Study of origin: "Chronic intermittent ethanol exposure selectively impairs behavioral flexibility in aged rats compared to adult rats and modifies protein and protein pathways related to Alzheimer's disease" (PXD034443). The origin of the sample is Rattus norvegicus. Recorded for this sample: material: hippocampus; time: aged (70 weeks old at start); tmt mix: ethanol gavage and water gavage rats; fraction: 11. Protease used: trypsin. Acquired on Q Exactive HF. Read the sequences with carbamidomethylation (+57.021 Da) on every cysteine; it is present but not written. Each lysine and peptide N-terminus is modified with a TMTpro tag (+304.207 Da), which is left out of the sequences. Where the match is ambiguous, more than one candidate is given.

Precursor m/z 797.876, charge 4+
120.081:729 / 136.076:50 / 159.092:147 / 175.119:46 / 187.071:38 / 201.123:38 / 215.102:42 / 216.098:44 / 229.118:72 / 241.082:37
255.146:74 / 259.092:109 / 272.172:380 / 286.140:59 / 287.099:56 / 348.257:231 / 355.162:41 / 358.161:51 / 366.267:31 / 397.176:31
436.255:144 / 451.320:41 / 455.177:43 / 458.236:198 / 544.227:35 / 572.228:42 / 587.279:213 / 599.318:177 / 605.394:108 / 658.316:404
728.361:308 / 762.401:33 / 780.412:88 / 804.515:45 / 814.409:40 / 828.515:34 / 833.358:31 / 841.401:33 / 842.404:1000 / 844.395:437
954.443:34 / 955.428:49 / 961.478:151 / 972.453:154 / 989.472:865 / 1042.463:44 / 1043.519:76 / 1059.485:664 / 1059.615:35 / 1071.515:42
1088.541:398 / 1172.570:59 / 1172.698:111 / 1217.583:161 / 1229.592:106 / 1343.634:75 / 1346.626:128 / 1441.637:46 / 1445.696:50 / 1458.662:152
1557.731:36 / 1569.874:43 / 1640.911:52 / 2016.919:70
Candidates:
* MYENFVEEVDAVDNGISQWAEGEPR, probability 99%
Chemical formula: C133[13C]7H207N33[15N]2O48S | Calculated mass: 3187.4729 Da | Explained intensity: 87% | Bond coverage: 22 of 24 | Protein: MYG1 exonuclease (Myg1, Q641W2) | Protein positions: 164-188 | Organism: Rattus norvegicus | Observed mass: 3187.475 Da | Stretches of unproven order: D10-A11, G22-E23
Matched peaks:
120.081:729 <imm. F> / 136.076:50 <imm. Y> / 159.092:147 <imm. W> / 175.119:46 <y1> / 187.071:38 <internal-DA> / 201.123:38 <internal-IS> / 215.102:42 <internal-VD> / 216.098:44 <internal-SQ> / 229.118:72 <internal-VE> / 241.082:37 <internal-EE-18>
255.146:74 <y2-17> / 259.092:109 <internal-EE> / 272.172:380 <y2> / 286.140:59 <internal-VDA> / 287.099:56 <internal-DNG> / 348.257:231 <unknown> / 355.162:41 <unknown> / 358.161:51 <internal-VEE> / 366.267:31 <unknown> / 397.176:31 <unknown>
436.255:144 <b1> / 451.320:41 <unknown> / 455.177:43 <unknown> / 458.236:198 <y4> / 544.227:35 <unknown> / 572.228:42 <unknown> / 587.279:213 <y5> / 599.318:177 <b2> / 605.394:108 <unknown> / 658.316:404 <y6>
728.361:308 <b3> / 762.401:33 <unknown> / 780.412:88 <unknown> / 804.515:45 <unknown> / 814.409:40 <a4> / 828.515:34 <unknown> / 833.358:31 <unknown> / 841.401:33 <unknown> / 842.404:1000 <b4> / 844.395:437 <y7>
954.443:34 <y8-18> / 955.428:49 <y8-17> / 961.478:151 <a5> / 972.453:154 <y8> / 989.472:865 <b5> / 1042.463:44 <y9-17> / 1043.519:76 <unknown> / 1059.485:664 <y9> / 1059.615:35 <unknown> / 1071.515:42 <b6-17>
1088.541:398 <b6> / 1172.570:59 <y10> / 1172.698:111 <unknown> / 1217.583:161 <b7> / 1229.592:106 <y11> / 1343.634:75 <y12> / 1346.626:128 <b8> / 1441.637:46 <y13-17> / 1445.696:50 <b9> / 1458.662:152 <y13>
1557.731:36 <y14> / 1569.874:43 <unknown> / 1640.911:52 <unknown> / 2016.919:70 <b15>